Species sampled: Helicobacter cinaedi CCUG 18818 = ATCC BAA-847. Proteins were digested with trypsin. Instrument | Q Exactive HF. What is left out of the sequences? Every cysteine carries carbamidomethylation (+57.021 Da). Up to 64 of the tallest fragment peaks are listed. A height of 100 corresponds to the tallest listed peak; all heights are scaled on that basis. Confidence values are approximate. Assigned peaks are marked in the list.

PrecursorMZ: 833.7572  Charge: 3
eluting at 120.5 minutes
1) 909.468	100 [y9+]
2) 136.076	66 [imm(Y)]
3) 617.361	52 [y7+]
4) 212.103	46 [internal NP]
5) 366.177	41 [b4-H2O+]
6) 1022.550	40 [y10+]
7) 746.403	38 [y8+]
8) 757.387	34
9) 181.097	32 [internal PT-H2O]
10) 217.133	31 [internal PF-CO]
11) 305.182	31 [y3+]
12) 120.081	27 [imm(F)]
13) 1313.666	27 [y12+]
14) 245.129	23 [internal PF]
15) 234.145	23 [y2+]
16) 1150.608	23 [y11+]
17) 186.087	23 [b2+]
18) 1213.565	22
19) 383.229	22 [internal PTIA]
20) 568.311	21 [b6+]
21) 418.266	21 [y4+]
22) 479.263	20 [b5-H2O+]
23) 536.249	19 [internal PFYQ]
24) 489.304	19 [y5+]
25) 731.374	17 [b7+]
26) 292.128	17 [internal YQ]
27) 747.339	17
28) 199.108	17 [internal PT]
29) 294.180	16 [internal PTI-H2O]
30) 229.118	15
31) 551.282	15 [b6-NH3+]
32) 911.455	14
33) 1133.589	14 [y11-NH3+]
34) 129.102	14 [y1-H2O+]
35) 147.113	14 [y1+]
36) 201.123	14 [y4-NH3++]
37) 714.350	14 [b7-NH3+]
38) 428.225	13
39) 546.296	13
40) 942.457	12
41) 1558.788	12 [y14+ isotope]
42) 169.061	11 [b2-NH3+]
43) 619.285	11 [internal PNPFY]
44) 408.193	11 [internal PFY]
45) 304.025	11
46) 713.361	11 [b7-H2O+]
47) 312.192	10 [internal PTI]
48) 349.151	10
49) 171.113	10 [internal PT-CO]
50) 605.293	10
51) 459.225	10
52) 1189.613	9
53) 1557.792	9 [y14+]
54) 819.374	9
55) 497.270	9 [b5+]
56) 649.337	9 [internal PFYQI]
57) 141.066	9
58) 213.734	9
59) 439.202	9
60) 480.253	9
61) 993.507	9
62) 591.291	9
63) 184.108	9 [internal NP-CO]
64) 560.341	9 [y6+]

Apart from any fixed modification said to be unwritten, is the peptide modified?
Negative.

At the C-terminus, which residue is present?
It is lysine (K).

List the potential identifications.
* ANPTIAYPNPFYQIYEGAALASK: 99%

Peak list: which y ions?
y1, y2, y3, y4, y5, y6, y7, y8, y9, y10, y11, y12 and y14.

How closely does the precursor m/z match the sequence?
The error is +0.6 ppm relative to the theoretical m/z of 833.7567.

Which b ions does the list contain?
b2, b5, b6 and b7.

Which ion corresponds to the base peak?
m/z 909.468 is identified as y9+, representing the last 9 residues (YEGAALASK), charge 1+.